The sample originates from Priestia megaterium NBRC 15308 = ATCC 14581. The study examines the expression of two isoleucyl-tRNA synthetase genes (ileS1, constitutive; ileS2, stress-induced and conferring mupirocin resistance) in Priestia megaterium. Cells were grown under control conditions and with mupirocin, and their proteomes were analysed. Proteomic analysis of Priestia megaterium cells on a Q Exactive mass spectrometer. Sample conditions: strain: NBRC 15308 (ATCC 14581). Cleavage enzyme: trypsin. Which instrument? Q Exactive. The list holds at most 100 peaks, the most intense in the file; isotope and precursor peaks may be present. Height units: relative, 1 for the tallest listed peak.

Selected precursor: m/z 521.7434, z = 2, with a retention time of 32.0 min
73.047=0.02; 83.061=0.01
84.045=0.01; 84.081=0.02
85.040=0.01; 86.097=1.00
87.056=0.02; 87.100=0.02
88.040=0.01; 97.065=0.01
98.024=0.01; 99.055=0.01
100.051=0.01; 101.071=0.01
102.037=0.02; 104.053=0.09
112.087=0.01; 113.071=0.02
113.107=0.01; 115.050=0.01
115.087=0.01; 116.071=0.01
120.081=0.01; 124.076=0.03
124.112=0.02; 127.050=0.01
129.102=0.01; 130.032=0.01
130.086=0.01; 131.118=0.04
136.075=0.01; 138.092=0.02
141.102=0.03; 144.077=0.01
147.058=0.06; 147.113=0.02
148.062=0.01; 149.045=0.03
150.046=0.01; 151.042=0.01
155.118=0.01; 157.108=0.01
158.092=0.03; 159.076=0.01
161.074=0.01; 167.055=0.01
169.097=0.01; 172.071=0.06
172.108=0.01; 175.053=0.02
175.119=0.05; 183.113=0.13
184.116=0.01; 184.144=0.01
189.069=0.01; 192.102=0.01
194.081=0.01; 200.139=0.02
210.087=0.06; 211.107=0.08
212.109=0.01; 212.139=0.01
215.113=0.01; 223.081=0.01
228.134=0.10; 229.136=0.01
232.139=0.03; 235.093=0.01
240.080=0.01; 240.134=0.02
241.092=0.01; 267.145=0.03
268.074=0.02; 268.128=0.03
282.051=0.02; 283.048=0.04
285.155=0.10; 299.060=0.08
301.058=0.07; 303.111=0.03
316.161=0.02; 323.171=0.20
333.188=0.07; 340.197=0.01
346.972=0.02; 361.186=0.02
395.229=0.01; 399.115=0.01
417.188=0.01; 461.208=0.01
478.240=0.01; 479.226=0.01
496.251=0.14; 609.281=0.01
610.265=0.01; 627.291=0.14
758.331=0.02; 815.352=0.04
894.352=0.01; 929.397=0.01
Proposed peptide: INGMMYTGR
P(correct): 99%
Competing matches: -
Modifications: none
Elemental formula: C43H71N13O13S2
Precursor mass error: -1.3 ppm
Matched intensity: 64%
Bond coverage: 8 of 8
Protein: Fumarate hydratase class I (BG04_2678, A0A0B6ASM6)
Position in protein: 345-353
Precursor neutral mass: 1041.472 Da
Labelled peaks: immonium L/I 86.097 | immonium N 87.056 | immonium L/I isotope 87.100 | immonium M 104.053 | immonium R-NH3 112.087 | immonium Y 136.075 | NG-CO internal 144.077 | y1-H2O 157.108 | y1-NH3 158.092 | TG internal 159.076 | GM-CO internal 161.074 | NG internal 172.071 | y1 175.119 | GM internal 189.069 | a2 200.139 | b2-NH3 211.107 | b2-NH3 isotope 212.109 | y2-NH3 215.113 | b2 228.134 | b2 isotope 229.136 | y2 232.139 | b3-H2O 267.145 | b3-NH3 268.128 | b3 285.155 | NGM internal 303.111 | y3-NH3 316.161 | y3 333.188 | y4-H2O 478.240 | y4-NH3 479.226 | y4 496.251 | y5-H2O 609.281 | y5-NH3 610.265 | y5 627.291 | y6 758.331 | y7 815.352 | y8 929.397